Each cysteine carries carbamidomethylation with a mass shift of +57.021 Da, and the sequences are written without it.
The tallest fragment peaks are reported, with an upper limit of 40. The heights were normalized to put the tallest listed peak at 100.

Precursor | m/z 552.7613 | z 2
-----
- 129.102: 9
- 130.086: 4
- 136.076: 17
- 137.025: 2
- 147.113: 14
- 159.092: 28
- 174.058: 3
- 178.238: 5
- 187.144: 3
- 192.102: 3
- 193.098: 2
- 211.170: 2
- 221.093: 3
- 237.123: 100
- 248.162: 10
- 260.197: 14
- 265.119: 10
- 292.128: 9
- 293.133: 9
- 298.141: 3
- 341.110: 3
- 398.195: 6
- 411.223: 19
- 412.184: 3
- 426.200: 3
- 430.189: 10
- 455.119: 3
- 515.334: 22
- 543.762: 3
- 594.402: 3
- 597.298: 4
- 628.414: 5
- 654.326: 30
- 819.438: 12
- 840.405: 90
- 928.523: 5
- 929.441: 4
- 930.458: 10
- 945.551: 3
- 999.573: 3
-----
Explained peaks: y1 +K at 147.113, y2 +T at 248.162, y3 +Y at 411.223, y4 +W at 597.298, y5 +G at 654.326, y6 +W at 840.405, b2 +TY at 265.119, y1-H2O at 129.102, y1-NH3 at 130.086, a2 at 237.123, precursor-H2O 2+ at 543.762, internal-WGW at 430.189, imm Y at 136.076, imm W at 159.092
What it could be:
1) TYWGWYTK [very strong]
Modifications: none
Molecular formula: C56H69N11O13
Theoretical neutral mass: 1103.5076 Da
Organism: Trichoplusia ni

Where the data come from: Species in the dataset: Spodoptera frugiperda and Trichoplusia ni. Experimental condition: strain: High Five; material: cells; extract: tryptic peptides, high pH reversed-phase prefractionated; method: MaxQuant Andromeda peak list, HCD FTMS. Proteins were proteolysed with trypsin. The software merged each recognised isotope cluster into one peak at charge 1.